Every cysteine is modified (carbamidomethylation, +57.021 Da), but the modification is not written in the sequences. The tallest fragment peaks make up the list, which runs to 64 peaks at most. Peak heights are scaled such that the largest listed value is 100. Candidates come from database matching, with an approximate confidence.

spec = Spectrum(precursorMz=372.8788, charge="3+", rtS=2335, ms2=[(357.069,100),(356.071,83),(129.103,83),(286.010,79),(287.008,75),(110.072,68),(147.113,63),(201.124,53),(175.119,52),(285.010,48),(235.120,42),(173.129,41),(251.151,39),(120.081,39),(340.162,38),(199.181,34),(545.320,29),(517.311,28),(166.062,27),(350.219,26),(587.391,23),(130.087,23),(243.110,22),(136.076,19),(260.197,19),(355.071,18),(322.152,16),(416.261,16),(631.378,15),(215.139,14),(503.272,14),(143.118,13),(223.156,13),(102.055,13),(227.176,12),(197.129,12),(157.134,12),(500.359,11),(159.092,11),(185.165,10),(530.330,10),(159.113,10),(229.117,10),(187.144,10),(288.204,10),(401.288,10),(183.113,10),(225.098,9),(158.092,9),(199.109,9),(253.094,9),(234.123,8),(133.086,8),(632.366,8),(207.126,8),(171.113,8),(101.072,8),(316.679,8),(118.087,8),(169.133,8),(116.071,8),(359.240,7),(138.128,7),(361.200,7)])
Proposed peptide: VIHLSNLPHS
Match probability: 0.45
Other contenders: none
Assigned peaks: {"imm H": 110.072, "a2": 185.165, "y2-H2O": 225.098, "y2": 243.110, "y3-H2O": 322.152, "y3": 340.162, "b3": 350.219}

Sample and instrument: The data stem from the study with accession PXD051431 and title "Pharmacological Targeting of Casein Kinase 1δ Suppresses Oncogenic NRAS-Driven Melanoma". Source organism: Homo sapiens. Recorded for this sample: strain: SK-MEL-103; material: cells; treatment: bait: empty vector (FLAG-S); extract: tandem affinity purification (anti-FLAG then S-protein). Peptides were produced with trypsin as the protease. Fragmentation was carried out by HCD, with Q Exactive as the instrument.